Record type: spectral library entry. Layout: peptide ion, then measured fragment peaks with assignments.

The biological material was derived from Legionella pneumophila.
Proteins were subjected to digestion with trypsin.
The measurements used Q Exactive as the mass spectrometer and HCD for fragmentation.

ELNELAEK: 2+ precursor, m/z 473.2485
102.055	12	a1
129.066	9	?
129.102	21	y1-H2O
130.086	19	y1-NH3
141.066	10	?
147.113	47	y1
170.118	3	?
173.092	2	int. AE-CO
185.128	4	int. LA
197.128	100	?
201.087	7	int. AE
214.208	5	?
214.215	4	?
215.139	86	a2
216.098	4	int. NE-CO
225.123	30	b2-H2O
226.082	14	int. NE-H2O
228.134	3	int. LN
240.134	7	?
243.134	9	b2
244.093	40	int. NE
258.145	25	y2-H2O
265.191	3	?
276.155	27	y2
294.145	8	?
302.366	6	?
311.171	9	?
312.155	6	?
314.153	3	?
314.171	4	int. ELA
329.182	5	a3
334.174	15	?
335.158	6	?
339.166	42	b3-H2O
340.150	7	b3-NH3
347.192	75	y3
352.184	3	y6++
357.177	20	b3
428.213	8	int. NELA
440.214	4	?
442.266	3	y4-H2O
451.182	10	?
460.276	53	y4
468.209	19	b4-H2O
470.262	3	int. LNEL
518.261	12	?
535.288	3	?
536.271	12	?
557.256	4	?
564.266	3	?
571.309	18	y5-H2O
581.294	3	b5-H2O
589.319	30	y5
599.304	3	b5
667.341	4	?
668.324	8	?
685.350	3	y6-H2O
686.335	16	y6-NH3
696.319	5	?
703.362	75	y6
714.330	9	?
816.447	6	y7
827.416	4	?
833.418	3	?
How sure: 0.99

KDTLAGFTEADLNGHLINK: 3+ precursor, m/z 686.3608
102.055	25	immonium E
110.072	25	immonium H
120.081	50	immonium F
129.102	100	y1-H2O
130.086	19	y1-NH3
143.118	12	?
147.113	34	y1
166.086	10	?
171.113	17	?
182.081	12	?
187.144	12	int. TL-CO
199.180	15	?
205.097	11	int. GF
209.092	10	?
212.595	22	?
215.139	12	int. TL
219.149	16	?
226.118	32	b2-H2O
227.103	17	b2-NH3
231.097	12	int. TE
242.150	11	int. LAG
244.129	41	b2
247.144	65	?
258.145	10	?
261.155	56	y2
267.134	13	?
269.113	15	?
302.362	17	?
312.155	10	?
340.186	12	?
374.239	26	y3
398.227	10	y7++
422.214	16	int. LNGH
439.219	14	?
440.224	16	?
454.769	11	y8++
460.276	24	?
469.229	31	?
487.324	20	y4
529.298	20	b5
535.299	19	?
540.266	18	?
547.801	9	y10++
586.319	17	b6
606.336	11	?
624.382	13	y5
670.352	9	?
681.404	31	y6
727.374	26	y13-H2O++
733.388	38	b7
771.881	10	?
785.879	17	b15++
795.447	49	y7
800.410	11	y15++
816.425	19	b8-H2O
834.437	16	b8
908.531	20	y8
913.453	13	?
963.480	22	b9
1023.558	33	y9
1094.595	26	y10
1149.541	38	b11
1223.638	10	y11
1324.687	10	y12
How sure: 0.99

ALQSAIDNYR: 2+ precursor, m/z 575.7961
101.071	45	immonium Q
110.072	5	?
120.081	4	?
129.102	15	?
130.086	3	?
136.076	6	immonium Y
147.113	6	?
157.133	77	a2
171.076	4	?
175.119	15	y1
185.128	33	b2
187.108	5	?
188.103	3	int. QS-CO
198.087	10	int. QS-H2O
199.071	3	?
200.103	3	?
201.123	3	int. ID-CO
202.155	3	?
212.103	3	?
216.098	9	int. QS
229.118	4	int. ID
240.134	8	?
242.150	7	int. LQ
247.128	3	?
254.150	4	?
258.145	7	?
269.124	4	int. QSA-H2O
282.145	4	?
287.134	5	int. QSA
302.365	13	?
313.187	11	b3
315.166	3	?
325.186	6	?
329.182	4	int. LQS
338.182	6	y2
345.224	4	?
355.197	10	?
382.208	6	b4-H2O
383.192	3	b4-NH3
397.171	5	?
400.219	4	b4
452.225	37	y3
465.725	4	?
471.256	3	b5
474.730	29	y8-H2O++
497.235	3	?
550.224	3	y4-NH3
567.252	51	y4
592.293	6	?
630.328	4	?
663.310	3	y5-NH3
680.336	45	y5
751.373	42	y6
755.357	5	?
787.429	4	?
820.396	5	y7-H2O
838.405	100	y7
851.428	3	?
870.384	6	?
931.425	3	?
948.453	9	y8-H2O
949.437	18	y8-NH3
966.464	26	y8
1023.533	3	?
How sure: 0.99

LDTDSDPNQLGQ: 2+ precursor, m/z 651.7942
101.072	9	immonium Q
129.103	6	?
130.050	45	y1-NH3
133.043	5	?
147.077	78	y1
157.134	15	?
169.061	7	?
169.134	6	?
170.045	31	?
171.113	6	int. LG
183.113	6	?
185.129	14	?
185.165	9	?
186.088	10	y2-H2O
187.072	59	y2-NH3
197.129	5	?
201.087	7	?
201.124	13	a2
204.098	100	y2
212.103	19	int. PN
213.160	6	?
217.082	16	int. DT
229.119	28	b2
229.129	6	?
242.150	5	int. QL
243.109	6	int. NQ
275.081	22	?
279.134	18	?
317.182	16	y3
323.135	9	?
330.166	7	b3
340.162	46	int. PNQ
346.155	8	?
374.150	21	?
401.131	10	?
408.225	6	?
419.141	14	int. DTDS
436.220	7	?
445.194	9	b4
453.246	22	int. PNQL
455.189	6	int. DPNQ
508.730	7	?
510.268	5	int. PNQLG
514.215	6	b5-H2O
516.158	6	?
532.226	6	b5
534.169	5	?
541.310	13	?
568.274	10	?
611.232	5	?
629.243	16	b6-H2O
639.310	6	y6-NH3
642.358	9	?
647.253	20	b6
656.338	28	y6
746.405	5	?
812.464	9	?
968.397	6	b9-H2O
969.381	6	b9-NH3
972.495	6	?
986.408	16	b9
988.508	5	?
1016.453	10	?
1099.492	6	b10
How sure: 0.99

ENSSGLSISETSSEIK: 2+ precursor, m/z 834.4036
102.055	7	a1
138.055	5	?
147.113	12	y1
157.061	6	?
197.128	5	?
202.082	6	int. NS
213.311	7	?
213.318	6	?
214.082	5	?
216.098	6	a2
226.082	30	b2-H2O
227.066	4	b2-NH3
244.093	25	b2
258.145	6	int. SGL
260.197	14	y2
285.119	6	?
295.103	6	?
302.358	5	?
302.369	5	?
313.114	23	b3-H2O
317.182	4	?
327.166	5	?
331.125	9	b3
355.124	5	?
364.125	10	?
371.228	5	y3-H2O
382.135	15	?
389.239	5	y3
400.146	9	b4-H2O
414.198	6	?
415.255	19	?
421.146	5	?
421.208	15	?
422.131	9	?
439.157	38	?
440.141	8	?
457.168	20	b5-H2O
476.272	10	y4
542.258	5	?
543.240	6	?
553.224	4	?
560.268	6	a6
563.303	18	y5
570.252	13	b6-H2O
571.234	6	b6-NH3
578.318	12	?
588.262	5	b6
617.330	7	?
622.245	6	?
639.273	11	?
640.254	5	?
657.284	8	b7-H2O
664.351	19	y6
704.361	5	?
793.394	18	y7
862.415	5	y8-H2O
880.426	93	y8
993.510	38	y9
1062.530	6	y10-H2O
1080.542	100	y10
1193.625	14	y11
1250.647	27	y12
1337.679	16	y13
1424.710	12	y14
How sure: 0.99

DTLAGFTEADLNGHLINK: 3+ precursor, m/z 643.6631
120.081	63	immonium F
129.102	35	y1-H2O
130.086	13	y1-NH3
136.076	62	?
144.066	30	?
147.113	23	y1
157.134	19	int. LA-CO
165.055	24	?
166.086	15	?
177.102	21	int. GF-CO
182.081	94	?
183.149	29	?
185.128	20	int. LA
185.165	13	?
187.144	12	int. TL-CO
189.087	56	a2
199.071	40	b2-H2O
199.180	11	?
203.103	13	int. TE-CO
205.097	14	int. GF
207.113	22	?
211.144	40	?
212.545	21	?
212.558	10	?
212.563	9	?
215.139	11	int. TL
217.082	67	b2
231.097	22	int. TE
235.108	11	?
249.160	14	?
253.118	52	?
261.155	51	y2
277.155	11	?
282.181	32	?
284.160	27	?
288.134	13	int. GFT-H2O
297.119	15	?
302.134	10	int. TEA
302.365	22	?
306.145	14	int. GFT
312.155	100	b3-H2O
330.166	34	b3
368.156	17	?
374.240	22	y3
399.178	12	?
401.202	12	b4
463.255	37	?
487.323	15	y4
488.214	14	?
662.847	24	y12++
681.405	21	y6
712.261	19	?
764.891	23	y14++
795.447	30	y7
800.409	14	y15++
805.424	11	?
807.334	11	?
825.345	51	?
908.531	23	y8
1023.558	37	y9
1035.480	13	?
1094.595	40	y10
1223.639	18	y11
1324.686	13	y12
How sure: 0.99